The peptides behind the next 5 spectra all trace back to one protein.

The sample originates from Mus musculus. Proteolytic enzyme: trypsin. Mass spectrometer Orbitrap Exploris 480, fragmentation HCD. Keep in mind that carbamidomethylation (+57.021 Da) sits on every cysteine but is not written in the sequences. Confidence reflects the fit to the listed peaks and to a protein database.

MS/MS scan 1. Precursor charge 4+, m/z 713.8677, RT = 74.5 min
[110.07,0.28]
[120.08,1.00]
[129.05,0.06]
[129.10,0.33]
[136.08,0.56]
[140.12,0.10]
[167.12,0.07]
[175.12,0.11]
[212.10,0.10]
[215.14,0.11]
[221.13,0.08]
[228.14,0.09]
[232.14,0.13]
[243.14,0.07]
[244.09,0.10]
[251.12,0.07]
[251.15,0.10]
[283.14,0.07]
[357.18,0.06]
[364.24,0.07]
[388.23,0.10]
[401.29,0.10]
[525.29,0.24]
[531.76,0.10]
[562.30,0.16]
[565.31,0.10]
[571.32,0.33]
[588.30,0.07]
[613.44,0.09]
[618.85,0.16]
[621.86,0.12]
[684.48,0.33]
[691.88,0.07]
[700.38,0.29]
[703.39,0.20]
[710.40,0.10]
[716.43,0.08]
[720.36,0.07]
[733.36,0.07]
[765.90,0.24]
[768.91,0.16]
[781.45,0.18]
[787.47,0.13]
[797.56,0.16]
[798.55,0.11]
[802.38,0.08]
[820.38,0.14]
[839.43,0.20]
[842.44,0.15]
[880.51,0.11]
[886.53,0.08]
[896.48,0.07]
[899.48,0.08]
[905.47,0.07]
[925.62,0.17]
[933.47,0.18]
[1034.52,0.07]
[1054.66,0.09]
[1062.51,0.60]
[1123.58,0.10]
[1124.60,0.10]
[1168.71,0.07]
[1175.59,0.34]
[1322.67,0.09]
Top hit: DGTTRTTSLELFMYLNEVAGKHGVGR, confident
Interpreted peaks: 110.07 [H immonium], 120.08 [F immonium], 136.08 [Y immonium], 175.12 [y1], 215.14 [int(LE-CO)], 228.14 [int(LN)], 232.14 [y2], 243.14 [int(LE)], 244.09 [int(NE)], 357.18 [int(LNE)], 388.23 [y4], 525.29 [y5], 531.76 [b10^2+], 562.30 [y11^2+], 588.30 [b11^2+], 618.85 [y12^2+], 700.38 [y13^2+], 710.40 [y7], 733.36 [b7], 765.90 [y14^2+], 781.45 [y8], 802.38 [b8-H2O], 820.38 [b8], 839.43 [y15^2+], 880.51 [y9], 905.47 [a9], 933.47 [b9], 1062.51 [b10], 1123.58 [y11], 1175.59 [b11], 1322.67 [b12]

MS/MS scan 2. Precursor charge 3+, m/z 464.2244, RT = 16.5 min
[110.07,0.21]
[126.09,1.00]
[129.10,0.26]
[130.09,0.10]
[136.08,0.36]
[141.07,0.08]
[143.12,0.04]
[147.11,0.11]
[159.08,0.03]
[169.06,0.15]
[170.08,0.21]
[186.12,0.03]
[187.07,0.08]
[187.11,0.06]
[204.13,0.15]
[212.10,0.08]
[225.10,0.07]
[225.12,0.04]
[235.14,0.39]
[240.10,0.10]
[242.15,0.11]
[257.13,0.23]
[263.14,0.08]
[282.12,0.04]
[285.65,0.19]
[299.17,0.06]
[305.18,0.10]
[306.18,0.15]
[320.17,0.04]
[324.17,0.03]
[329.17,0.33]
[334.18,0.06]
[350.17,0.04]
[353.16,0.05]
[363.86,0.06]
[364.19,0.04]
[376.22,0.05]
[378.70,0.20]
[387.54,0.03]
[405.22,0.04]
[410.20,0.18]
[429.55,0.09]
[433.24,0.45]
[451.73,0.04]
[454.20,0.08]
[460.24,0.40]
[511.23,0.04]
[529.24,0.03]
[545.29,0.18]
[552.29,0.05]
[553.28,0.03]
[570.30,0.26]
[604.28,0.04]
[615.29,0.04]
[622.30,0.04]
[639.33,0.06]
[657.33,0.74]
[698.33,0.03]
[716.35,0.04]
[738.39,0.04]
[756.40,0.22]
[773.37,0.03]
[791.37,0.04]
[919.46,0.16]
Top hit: EGAK(mal)YVSHGATGK, confident
Interpreted peaks: 110.07 [H immonium], 129.10 [y1-H2O], 130.09 [y1-NH3], 136.08 [Y immonium], 147.11 [y1], 159.08 [a2], 169.06 [b2-H2O], 186.12 [y2-H2O], 187.07 [b2], 187.11 [y2-NH3], 204.13 [y2], 225.10 [int(SH)], 235.14 [int(YV-CO)], 240.10 [b3-H2O], 263.14 [int(YV)], 282.12 [int(SHG)], 285.65 [y6^2+], 305.18 [y3], 320.17 [y7-H2O^2+], 324.17 [int(VSH)], 329.17 [y7^2+], 350.17 [int(YVS)], 353.16 [int(SHGA)], 376.22 [y4], 378.70 [y8^2+], 433.24 [y5], 451.73 [y9-NH3^2+], 460.24 [y9^2+], 552.29 [y6-H2O], 570.30 [y6], 639.33 [y7-H2O], 657.33 [y7], 738.39 [y8-H2O], 756.40 [y8], 919.46 [y9]

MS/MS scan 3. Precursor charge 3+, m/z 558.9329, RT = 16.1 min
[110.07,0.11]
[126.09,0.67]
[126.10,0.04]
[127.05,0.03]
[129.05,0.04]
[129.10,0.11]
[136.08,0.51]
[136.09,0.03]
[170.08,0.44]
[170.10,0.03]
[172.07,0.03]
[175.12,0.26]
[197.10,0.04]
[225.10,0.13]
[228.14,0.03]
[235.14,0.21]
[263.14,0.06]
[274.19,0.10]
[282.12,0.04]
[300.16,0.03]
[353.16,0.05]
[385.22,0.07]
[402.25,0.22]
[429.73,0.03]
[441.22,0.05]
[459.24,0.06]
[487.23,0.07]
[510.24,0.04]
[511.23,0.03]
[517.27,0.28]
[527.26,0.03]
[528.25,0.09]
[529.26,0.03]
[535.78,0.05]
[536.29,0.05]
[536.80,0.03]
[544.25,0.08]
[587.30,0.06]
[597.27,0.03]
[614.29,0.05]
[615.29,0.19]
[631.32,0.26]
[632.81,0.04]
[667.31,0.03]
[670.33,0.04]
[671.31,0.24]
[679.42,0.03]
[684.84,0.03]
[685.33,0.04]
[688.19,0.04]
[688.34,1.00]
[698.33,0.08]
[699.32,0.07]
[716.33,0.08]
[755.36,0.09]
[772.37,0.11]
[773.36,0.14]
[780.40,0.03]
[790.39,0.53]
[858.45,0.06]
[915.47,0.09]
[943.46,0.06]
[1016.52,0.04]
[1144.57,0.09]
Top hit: YVSHGATGK(mal)GNDQVR, confident
Interpreted peaks: 110.07 [H immonium], 136.08 [Y immonium], 172.07 [int(GN)], 175.12 [y1], 197.10 [int(SH-CO)], 225.10 [int(SH)], 228.14 [int(QV)], 235.14 [a2], 263.14 [b2], 274.19 [y2], 282.12 [int(SHG)], 353.16 [int(SHGA)], 385.22 [y3-NH3], 402.25 [y3], 459.24 [a4], 487.23 [b4], 517.27 [y4], 544.25 [b5], 587.30 [a6], 597.27 [b6-H2O], 614.29 [y5-NH3], 615.29 [b6], 631.32 [y5], 670.33 [y6-H2O], 671.31 [y6-NH3], 688.34 [y6], 698.33 [b7-H2O], 716.33 [b7], 755.36 [b8-H2O], 773.36 [b8]

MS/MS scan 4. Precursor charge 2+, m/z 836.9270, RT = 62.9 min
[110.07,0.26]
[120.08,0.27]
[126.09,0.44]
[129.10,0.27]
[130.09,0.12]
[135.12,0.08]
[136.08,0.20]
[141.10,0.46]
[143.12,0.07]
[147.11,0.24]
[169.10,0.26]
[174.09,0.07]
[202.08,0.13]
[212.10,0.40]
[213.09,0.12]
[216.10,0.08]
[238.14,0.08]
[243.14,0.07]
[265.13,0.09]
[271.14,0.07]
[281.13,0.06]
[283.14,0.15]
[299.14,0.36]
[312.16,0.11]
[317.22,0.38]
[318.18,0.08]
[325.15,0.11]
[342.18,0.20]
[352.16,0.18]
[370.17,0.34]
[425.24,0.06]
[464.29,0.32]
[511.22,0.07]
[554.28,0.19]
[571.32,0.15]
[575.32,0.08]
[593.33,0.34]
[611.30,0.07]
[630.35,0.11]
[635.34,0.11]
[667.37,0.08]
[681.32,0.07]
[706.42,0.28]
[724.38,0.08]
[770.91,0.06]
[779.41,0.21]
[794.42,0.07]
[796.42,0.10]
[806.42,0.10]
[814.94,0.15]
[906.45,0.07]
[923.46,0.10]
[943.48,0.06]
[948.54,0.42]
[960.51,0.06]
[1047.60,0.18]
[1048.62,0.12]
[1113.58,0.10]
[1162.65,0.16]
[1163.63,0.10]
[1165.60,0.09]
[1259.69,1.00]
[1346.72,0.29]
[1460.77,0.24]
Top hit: APNSPDVLEIEFK(mal)K, confident
Interpreted peaks: 120.08 [F immonium], 129.10 [y1-H2O], 130.09 [y1-NH3], 141.10 [a2], 147.11 [y1], 169.10 [b2], 265.13 [b3-H2O], 281.13 [int(PNS-H2O)], 283.14 [b3], 299.14 [int(PNS)], 312.16 [int(PDV)], 342.18 [a4], 352.16 [b4-H2O], 370.17 [b4], 425.24 [int(PDVL)], 511.22 [int(PNSPD)], 554.28 [int(PDVLE)], 667.37 [int(PDVLEI)], 681.32 [b7]

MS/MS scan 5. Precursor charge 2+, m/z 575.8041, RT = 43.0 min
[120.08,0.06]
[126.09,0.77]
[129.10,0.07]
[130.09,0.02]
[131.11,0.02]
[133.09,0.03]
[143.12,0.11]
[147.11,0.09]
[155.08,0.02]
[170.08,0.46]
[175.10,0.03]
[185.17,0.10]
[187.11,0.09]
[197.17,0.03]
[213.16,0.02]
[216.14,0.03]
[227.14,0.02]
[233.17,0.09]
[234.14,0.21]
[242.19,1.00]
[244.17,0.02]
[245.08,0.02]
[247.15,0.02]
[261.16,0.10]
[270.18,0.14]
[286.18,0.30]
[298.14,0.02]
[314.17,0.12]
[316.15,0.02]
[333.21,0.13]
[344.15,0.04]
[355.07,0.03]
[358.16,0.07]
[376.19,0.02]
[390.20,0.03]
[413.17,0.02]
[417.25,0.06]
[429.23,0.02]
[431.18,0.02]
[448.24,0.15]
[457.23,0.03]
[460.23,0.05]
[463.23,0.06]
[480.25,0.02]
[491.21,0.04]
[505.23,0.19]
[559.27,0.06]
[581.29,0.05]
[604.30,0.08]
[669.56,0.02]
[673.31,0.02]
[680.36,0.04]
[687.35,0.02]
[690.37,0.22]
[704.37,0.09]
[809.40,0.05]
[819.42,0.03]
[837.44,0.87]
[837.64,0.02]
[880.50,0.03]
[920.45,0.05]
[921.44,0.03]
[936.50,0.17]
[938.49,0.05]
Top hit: K(mal)VFIEDVSK, confident
Interpreted peaks: 120.08 [F immonium], 129.10 [y1-H2O], 130.09 [y1-NH3], 147.11 [y1], 187.11 [a1], 216.14 [y2-H2O], 234.14 [y2], 286.18 [a2], 314.17 [b2], 333.21 [y3], 344.15 [int(EDV)], 358.16 [int(IED)], 390.20 [int(FIE)], 431.18 [int(EDVS)], 448.24 [y4], 457.23 [int(IEDV)], 505.23 [int(FIED)], 559.27 [y5-H2O], 690.37 [y6], 819.42 [y7-H2O], 837.44 [y7], 936.50 [y8]

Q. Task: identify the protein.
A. Argininosuccinate synthase (Ass1, P16460).

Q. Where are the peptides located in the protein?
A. KVFIEDVSK (58-66), EGAKYVSHGATGK (109-121), YVSHGATGKGNDQVR (113-127), APNSPDVLEIEFKK (216-229), DGTTRTTSLELFMYLNEVAGKHGVGR (240-265).

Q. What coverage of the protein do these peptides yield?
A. In residues: 68 of 412, or 17%.